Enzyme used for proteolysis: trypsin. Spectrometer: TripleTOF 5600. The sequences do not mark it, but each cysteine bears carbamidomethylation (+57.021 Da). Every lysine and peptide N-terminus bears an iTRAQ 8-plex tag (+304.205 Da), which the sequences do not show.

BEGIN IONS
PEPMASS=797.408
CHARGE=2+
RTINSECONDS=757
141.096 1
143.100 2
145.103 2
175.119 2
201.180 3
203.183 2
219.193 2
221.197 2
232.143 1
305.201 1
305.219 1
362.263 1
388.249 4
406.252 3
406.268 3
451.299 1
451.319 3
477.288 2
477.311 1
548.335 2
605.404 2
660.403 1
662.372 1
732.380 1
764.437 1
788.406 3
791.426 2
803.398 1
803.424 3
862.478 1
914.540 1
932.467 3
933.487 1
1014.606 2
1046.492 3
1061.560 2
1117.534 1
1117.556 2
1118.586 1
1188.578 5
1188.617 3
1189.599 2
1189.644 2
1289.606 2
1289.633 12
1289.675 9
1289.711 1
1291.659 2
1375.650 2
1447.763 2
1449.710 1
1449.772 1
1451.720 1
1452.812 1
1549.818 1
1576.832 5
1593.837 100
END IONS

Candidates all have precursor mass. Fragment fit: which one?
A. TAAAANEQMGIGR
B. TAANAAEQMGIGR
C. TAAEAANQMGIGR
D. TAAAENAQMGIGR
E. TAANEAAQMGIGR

Candidate E: TAANEAAQMGIGR. Compare the matched b and y ions: 10 for A, 12 for B, 10 for C, 11 for D and 15 for E.

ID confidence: confident
What each peak is: y1 175.119; y2 232.143; b1 406.268; b2 477.288; b3 548.335; b4 662.372; y7 732.380; p-H2O++ 788.406; b5 791.426; y8 803.424; y9 932.467; b7 933.487; y10 1046.492; b8 1061.560; y11 1117.534; y12 1188.578; p 1593.837